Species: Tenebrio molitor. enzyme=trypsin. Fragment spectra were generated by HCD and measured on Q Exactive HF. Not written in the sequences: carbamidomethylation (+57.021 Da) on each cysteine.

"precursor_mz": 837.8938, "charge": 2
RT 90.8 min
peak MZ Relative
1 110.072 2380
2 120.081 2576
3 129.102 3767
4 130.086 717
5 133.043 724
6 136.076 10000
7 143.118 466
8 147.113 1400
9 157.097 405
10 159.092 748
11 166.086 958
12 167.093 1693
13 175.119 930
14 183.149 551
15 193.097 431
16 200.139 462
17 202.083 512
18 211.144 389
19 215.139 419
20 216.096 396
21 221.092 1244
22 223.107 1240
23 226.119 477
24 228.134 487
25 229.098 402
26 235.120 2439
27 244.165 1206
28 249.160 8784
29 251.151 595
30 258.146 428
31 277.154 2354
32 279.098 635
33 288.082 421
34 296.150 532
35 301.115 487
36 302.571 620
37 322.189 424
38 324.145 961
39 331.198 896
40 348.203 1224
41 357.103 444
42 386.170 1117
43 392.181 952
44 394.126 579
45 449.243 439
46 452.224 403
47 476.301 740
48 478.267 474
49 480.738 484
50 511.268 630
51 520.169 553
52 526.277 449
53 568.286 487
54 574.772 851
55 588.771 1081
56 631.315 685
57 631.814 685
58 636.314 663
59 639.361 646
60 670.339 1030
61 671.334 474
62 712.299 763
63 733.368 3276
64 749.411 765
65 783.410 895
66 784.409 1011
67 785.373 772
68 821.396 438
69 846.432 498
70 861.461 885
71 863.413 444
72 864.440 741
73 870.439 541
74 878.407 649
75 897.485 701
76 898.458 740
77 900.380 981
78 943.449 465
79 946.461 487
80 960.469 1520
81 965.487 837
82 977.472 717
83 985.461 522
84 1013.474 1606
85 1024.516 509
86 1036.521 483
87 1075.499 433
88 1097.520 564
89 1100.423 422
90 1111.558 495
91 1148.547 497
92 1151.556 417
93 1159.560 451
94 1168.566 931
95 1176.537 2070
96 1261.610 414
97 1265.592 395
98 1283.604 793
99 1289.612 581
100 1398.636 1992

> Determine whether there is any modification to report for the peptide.
None to report.

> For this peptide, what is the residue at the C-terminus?
F = phenylalanine.

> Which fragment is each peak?
y1 166.086; y2 223.107; y3 386.170; y5 636.314; y6 733.368; y7 861.461; y8 1024.516; y9 1111.558; y10 1168.566; y11 1283.604; y12 1398.636; b2 277.154; b3 392.181; b10 1176.537; b10(2+) 588.771; b11 1289.612; y10-17 1151.556; y11-18 1265.592; a2 249.160; internal YG-28 193.097; internal YG 221.092; internal PH 235.120; internal HI 251.151; internal YD 279.098; internal DDG 288.082; internal PHI 348.203; internal YDD 394.126; internal KPHI 476.301; internal PHIY 511.268; internal YKPH 526.277; internal PHIYG 568.286; imm H 110.072; imm F 120.081; imm Y 136.076

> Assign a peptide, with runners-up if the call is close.
LYDDGSYKPHIYGF
Conf.: firm
Other contenders: none close

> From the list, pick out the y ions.
y1, y2, y3, y5, y6, y7, y8, y9, y10, y11 and y12.